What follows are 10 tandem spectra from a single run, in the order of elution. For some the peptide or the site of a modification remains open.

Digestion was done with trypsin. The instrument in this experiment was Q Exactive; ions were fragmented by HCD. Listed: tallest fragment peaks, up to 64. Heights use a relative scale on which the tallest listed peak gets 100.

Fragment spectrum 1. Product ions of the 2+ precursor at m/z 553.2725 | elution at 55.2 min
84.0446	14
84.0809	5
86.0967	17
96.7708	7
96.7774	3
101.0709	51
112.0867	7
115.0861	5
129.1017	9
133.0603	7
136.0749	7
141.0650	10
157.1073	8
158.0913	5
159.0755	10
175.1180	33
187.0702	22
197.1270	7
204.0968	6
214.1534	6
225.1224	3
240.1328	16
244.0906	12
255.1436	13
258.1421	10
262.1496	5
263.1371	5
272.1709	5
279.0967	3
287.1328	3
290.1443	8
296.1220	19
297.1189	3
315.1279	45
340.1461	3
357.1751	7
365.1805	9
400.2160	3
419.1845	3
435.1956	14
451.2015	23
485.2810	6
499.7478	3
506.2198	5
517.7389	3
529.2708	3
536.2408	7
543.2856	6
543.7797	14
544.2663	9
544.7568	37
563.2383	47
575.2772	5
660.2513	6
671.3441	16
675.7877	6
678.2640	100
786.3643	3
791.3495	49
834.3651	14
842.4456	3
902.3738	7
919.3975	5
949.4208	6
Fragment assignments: no assignments
Peptide candidates: no reliable match

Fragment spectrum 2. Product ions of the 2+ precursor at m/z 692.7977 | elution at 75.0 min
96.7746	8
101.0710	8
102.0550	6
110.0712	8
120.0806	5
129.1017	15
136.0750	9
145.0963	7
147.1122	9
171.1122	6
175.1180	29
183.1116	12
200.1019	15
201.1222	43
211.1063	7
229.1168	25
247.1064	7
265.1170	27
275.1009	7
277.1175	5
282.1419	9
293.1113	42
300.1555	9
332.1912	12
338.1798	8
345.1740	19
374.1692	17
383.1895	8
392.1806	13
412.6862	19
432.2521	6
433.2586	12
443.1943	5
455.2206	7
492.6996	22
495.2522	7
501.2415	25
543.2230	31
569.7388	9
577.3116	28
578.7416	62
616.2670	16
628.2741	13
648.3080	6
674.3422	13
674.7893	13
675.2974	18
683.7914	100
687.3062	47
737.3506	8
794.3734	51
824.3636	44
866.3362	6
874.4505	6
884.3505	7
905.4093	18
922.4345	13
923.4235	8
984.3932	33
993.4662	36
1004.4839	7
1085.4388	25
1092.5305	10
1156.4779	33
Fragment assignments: y1 +R = 175.1180, y2 +Y = 338.1798, y3 +Y = 501.2415, y4 +D = 616.2670, y5 +A = 687.3062, y6 +H = 824.3636, y6^2 = 412.6862, y7 +C(cam) = 984.3932, y7^2 = 492.6996, y8 +T = 1085.4388, y8^2 = 543.2230, y9 +A = 1156.4779, y9^2 = 578.7416, y10^2 +V = 628.2741, b2 +EV = 229.1168, b3 +A = 300.1555, b8 = 884.3505, y9-H2O^2 = 569.7388, b2-H2O = 211.1063, b3-H2O = 282.1419, b4-H2O = 383.1895, b8-H2O = 866.3362, a1 = 102.0550, a2 = 201.1222, p-H2O^2 = 683.7914, int VA = 171.1122, imm(H) = 110.0712, imm(Y) = 136.0750
Peptide candidates:
  EVATC(cam)HADYYR: high
Intensity explained: 57%; Backbone bonds with an ion: 10 of 10; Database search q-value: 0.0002

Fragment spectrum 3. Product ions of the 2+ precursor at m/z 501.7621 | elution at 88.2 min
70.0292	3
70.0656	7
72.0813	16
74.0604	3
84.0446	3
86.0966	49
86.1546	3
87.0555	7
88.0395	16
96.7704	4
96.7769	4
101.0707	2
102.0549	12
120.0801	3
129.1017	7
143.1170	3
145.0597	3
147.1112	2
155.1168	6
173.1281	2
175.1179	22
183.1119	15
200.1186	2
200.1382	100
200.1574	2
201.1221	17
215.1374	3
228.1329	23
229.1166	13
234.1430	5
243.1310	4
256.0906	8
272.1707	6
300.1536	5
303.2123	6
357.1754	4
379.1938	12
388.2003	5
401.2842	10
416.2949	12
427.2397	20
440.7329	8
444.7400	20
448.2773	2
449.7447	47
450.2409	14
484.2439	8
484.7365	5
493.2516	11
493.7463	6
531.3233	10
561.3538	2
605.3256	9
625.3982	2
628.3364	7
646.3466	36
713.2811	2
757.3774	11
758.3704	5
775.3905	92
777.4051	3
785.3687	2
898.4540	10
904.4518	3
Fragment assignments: y1 +R = 175.1179, y2 +K = 303.2123, y3 +L = 416.2949, y4 +D = 531.3233, y5 +D = 646.3466, y6 +E = 775.3905, y6^2 = 388.2003, y7^2 +L = 444.7400, b2 +NL = 228.1329, b3 +E = 357.1754, y5-H2O = 628.3364, y6-H2O = 757.3774, y6-NH3 = 758.3704, y6-H2O^2 = 379.1938, a1 = 87.0555, a2 = 200.1382, p-NH3^2 = 493.2516, int DL-CO = 201.1221, int LE-CO = 215.1374, int DL = 229.1166, int LE = 243.1310, imm(E-H2O) = 84.0446, imm(L/I) = 86.0966, imm(D) = 88.0395, imm(E) = 102.0549
Peptide candidates:
  NLEDDLKR: high
Intensity explained: 65%; Backbone bonds with an ion: 7 of 7; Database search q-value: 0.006

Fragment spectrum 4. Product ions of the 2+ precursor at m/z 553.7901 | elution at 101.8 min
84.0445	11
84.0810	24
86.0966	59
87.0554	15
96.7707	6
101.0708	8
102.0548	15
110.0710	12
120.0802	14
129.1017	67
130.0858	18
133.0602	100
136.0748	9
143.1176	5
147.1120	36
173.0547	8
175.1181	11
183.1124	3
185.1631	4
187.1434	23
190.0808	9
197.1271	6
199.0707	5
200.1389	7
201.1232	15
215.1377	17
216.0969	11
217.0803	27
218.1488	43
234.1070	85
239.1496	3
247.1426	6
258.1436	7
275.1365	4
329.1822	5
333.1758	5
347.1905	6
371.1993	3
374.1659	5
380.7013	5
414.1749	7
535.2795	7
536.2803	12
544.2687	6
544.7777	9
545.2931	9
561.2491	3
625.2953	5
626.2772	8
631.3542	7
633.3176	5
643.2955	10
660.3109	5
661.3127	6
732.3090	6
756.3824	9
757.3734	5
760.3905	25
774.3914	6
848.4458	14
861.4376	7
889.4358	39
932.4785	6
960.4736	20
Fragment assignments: y1 +K = 147.1120, y2 +A = 218.1488, y3 +E = 347.1905, b3 +VRD = 371.1993, b5 +LF = 631.3542, b6 +E = 760.3905, b6^2 = 380.7013, b7 +E = 889.4358, b8 +A = 960.4736, y1-H2O = 129.1017, y1-NH3 = 130.0858, y2-H2O = 200.1389, y2-NH3 = 201.1232, y3-H2O = 329.1822, b2-NH3 = 239.1496, a7 = 861.4376, a8 = 932.4785, imm(E-H2O) = 84.0445, imm(K-NH3) = 84.0810, imm(L/I) = 86.0966, imm(E) = 102.0548, imm(F) = 120.0802
Peptide candidates:
  VRDLFEEAK: fairly high
Intensity explained: 45%; Backbone bonds with an ion: 5 of 8; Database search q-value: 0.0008

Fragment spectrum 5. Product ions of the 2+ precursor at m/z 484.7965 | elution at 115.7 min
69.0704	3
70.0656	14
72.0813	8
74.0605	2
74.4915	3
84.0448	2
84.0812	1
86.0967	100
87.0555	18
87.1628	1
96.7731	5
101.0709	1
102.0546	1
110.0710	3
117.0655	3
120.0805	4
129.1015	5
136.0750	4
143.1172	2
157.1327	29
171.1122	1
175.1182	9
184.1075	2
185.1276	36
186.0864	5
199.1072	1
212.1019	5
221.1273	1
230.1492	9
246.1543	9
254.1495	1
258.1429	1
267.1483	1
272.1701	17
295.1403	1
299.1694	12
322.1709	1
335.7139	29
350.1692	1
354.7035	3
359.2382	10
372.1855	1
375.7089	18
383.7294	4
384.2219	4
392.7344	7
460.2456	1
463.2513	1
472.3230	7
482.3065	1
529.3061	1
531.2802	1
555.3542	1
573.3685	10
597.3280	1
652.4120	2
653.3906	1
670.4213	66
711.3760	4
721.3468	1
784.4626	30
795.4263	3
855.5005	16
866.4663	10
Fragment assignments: y1 +R = 175.1182, y2 +A = 246.1543, y3 +L = 359.2382, y4 +L = 472.3230, y5 +T = 573.3685, y6 +P = 670.4213, y6^2 = 335.7139, y7 +N = 784.4626, y7^2 = 392.7344, y8 +A = 855.5005, b2 +IA = 185.1276, b3 +N = 299.1694, y5-H2O = 555.3542, y6-H2O = 652.4120, y6-NH3 = 653.3906, y7-H2O^2 = 383.7294, y7-NH3^2 = 384.2219, a2 = 157.1327, int PT-CO = 171.1122, int NP-CO = 184.1075, int AN = 186.0864, int PT = 199.1072, int NP = 212.1019, imm(P) = 70.0656, imm(T) = 74.0605, imm(L/I) = 86.0967, imm(N) = 87.0555
Peptide candidates:
  IANPTLLAR: high
Intensity explained: 77%; Backbone bonds with an ion: 8 of 8; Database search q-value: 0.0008

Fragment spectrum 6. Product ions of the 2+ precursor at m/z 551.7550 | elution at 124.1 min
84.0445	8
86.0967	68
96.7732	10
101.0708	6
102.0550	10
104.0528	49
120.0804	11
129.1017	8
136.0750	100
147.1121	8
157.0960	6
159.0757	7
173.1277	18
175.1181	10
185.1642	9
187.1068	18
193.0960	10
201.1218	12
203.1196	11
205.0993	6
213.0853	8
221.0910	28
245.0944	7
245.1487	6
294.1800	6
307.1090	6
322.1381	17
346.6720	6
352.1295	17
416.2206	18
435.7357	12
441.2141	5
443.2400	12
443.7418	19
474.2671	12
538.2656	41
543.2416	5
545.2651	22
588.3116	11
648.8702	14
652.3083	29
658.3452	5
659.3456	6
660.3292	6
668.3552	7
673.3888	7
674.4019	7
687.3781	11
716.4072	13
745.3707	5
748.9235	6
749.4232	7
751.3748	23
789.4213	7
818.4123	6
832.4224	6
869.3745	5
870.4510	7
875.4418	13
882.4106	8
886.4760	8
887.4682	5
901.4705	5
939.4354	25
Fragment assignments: y1 +K = 147.1121, y2 +F = 294.1800, y3 +M(ox) = 441.2141, y4 +P = 538.2656, y5 +N = 652.3083, y6 +V = 751.3748, y7 +M = 882.4106, y8 +G = 939.4354, b2 +YG = 221.0910, b3 +M = 352.1295, y1-H2O = 129.1017, y4-CH4SO = 474.2671, y5-CH4SO = 588.3116, y6-CH4SO = 687.3781, y7-CH4SO = 818.4123, y8-CH4SO = 875.4418, a2 = 193.0960, p-NH3^2 = 543.2416, int PM(ox) = 245.0944, imm(M) = 104.0528, imm(F) = 120.0804, imm(Y) = 136.0750
Peptide candidates:
  YGMVNPM(ox)FK: high
Intensity explained: 49%; Backbone bonds with an ion: 8 of 8; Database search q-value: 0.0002

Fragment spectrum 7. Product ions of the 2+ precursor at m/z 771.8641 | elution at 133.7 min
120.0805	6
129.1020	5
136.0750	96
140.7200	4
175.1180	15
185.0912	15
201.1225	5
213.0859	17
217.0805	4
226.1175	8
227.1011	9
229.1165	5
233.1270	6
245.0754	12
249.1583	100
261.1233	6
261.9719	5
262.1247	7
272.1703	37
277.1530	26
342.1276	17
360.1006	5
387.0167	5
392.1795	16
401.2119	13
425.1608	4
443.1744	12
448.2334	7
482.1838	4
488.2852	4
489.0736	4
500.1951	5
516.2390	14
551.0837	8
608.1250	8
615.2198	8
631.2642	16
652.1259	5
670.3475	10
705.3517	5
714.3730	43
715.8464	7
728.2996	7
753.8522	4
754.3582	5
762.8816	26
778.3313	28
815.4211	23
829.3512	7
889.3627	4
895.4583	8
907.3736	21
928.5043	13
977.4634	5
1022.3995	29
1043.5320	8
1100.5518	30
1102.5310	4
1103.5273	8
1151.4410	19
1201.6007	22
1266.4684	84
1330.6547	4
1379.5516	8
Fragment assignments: y1 +R = 175.1180, y4 +AIE = 488.2852, y6 +PE = 714.3730, y7 +T = 815.4211, y8 +L = 928.5043, y9 +D = 1043.5320, y10 +G = 1100.5518, y11 +T = 1201.6007, b2 +DP = 213.0859, b3 +E = 342.1276, b4 +T = 443.1744, b5 +G = 500.1951, b6 +D = 615.2198, b7 +L = 728.2996, b8 +T = 829.3512, y13-H2O^2 = 705.3517, b4-H2O = 425.1608, b5-H2O = 482.1838, a2 = 185.0912
Peptide candidates:
  DPETGDLTPEAIER: high
Intensity explained: 27%; Backbone bonds with an ion: 9 of 13; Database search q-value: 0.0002

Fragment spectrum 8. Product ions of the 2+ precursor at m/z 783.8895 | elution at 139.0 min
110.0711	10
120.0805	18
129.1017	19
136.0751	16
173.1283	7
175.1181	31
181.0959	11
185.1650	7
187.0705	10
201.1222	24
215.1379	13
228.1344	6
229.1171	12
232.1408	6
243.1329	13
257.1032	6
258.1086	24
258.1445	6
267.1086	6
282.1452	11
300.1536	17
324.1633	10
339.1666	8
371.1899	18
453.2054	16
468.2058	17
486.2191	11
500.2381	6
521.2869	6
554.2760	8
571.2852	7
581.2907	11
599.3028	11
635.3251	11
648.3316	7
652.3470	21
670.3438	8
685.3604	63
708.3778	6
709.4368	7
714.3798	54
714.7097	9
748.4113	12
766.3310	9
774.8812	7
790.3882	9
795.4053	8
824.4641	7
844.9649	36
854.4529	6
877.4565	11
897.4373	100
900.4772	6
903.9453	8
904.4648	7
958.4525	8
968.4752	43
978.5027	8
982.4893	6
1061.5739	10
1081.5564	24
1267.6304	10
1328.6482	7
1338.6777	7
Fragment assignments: y1 +R = 175.1181, y6 = 685.3604, y8 +PD = 897.4373, y9 +A = 968.4752, y10 +L = 1081.5564, y12 +GE = 1267.6304, y13 +A = 1338.6777, b2 +EV = 229.1171, b3 +A = 300.1536, b5 +GE = 486.2191, b6 +L = 599.3028, b7 +A = 670.3438, y5-NH3 = 571.2852, b3-H2O = 282.1452, b4-H2O = 339.1666, b5-H2O = 468.2058, b6-H2O = 581.2907, a2 = 201.1222, p-H2O^2 = 774.8812, int GE = 187.0705, int EL-CO = 215.1379, int LN = 228.1344, int EL = 243.1329, int AGE = 258.1086, int AGEL = 371.1899
Peptide candidates:
  EVAGELAPDPLNADR: high
Intensity explained: 54%; Backbone bonds with an ion: 7 of 14; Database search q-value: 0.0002

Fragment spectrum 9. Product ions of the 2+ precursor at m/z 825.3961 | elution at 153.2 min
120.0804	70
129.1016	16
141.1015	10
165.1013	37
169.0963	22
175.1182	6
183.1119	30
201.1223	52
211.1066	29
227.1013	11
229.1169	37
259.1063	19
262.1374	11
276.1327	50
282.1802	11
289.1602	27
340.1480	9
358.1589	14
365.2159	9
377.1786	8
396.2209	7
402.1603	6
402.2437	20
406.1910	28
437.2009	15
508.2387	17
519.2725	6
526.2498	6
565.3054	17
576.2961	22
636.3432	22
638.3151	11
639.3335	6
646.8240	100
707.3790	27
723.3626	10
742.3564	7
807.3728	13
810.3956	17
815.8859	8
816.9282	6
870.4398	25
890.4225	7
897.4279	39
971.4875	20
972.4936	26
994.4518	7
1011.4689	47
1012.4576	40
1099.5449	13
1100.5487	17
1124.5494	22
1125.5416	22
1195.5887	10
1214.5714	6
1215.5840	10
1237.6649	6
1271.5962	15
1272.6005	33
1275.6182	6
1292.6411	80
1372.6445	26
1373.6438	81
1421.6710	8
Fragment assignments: y2 +KD = 262.1374, y4 +GS = 406.1910, y5 +L = 519.2725, y6 +G = 576.2961, y7 +F = 723.3626, y8 +S = 810.3956, y9 +S = 897.4279, y10 +N = 1011.4689, y11 +L = 1124.5494, y12 +A = 1195.5887, y13 +P = 1292.6411, y13^2 = 646.8240, y14 +E = 1421.6710, b2 +EV = 229.1169, b3 +E = 358.1589, b5 +PA = 526.2498, b6 +L = 639.3335, y13-NH3 = 1275.6182, y13-NH3^2 = 638.3151, b2-H2O = 211.1066, b3-H2O = 340.1480, b4-H2O = 437.2009, b5-H2O = 508.2387, a2 = 201.1223, int PA-CO = 141.1015, int PA = 169.0963, int EP = 227.1013, int PAL = 282.1802, int PALN = 396.2209, imm(F) = 120.0804
Peptide candidates:
  EVEPALNSSFGLGSKD: fairly high
Intensity explained: 52%; Backbone bonds with an ion: 12 of 15; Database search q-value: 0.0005

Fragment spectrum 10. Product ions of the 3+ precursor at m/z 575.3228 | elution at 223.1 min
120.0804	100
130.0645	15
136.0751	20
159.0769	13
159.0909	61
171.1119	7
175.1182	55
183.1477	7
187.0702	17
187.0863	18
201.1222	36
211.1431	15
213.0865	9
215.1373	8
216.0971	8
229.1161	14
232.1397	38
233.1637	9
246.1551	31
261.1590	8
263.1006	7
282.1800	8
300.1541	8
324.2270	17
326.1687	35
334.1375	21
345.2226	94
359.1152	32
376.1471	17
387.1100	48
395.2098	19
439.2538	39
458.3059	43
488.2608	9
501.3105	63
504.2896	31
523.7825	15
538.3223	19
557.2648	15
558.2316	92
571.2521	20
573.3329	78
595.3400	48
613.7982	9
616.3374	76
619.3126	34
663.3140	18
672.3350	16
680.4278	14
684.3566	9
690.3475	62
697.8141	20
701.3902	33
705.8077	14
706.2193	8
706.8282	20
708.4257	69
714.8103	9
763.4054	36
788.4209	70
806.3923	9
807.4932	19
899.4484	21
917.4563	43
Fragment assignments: y1 +R = 175.1182, y2 +A = 246.1551, y3 +V = 345.2226, y4 +L = 458.3059, y5 +D = 573.3329, y6 +Q = 701.3902, y7 +S = 788.4209, y8 +E = 917.4563, b2 +DP = 213.0865, b3 +I = 326.1687, b4 +L = 439.2538, b5 +V = 538.3223, b6 +G = 595.3400, b7 +I = 708.4257, b8 +V = 807.4932, y8-H2O = 899.4484, a7 = 680.4278, int PIL = 324.2270
Peptide candidates:
  DPILVGIVESQDLVAR: high
Intensity explained: 39%; Backbone bonds with an ion: 14 of 15; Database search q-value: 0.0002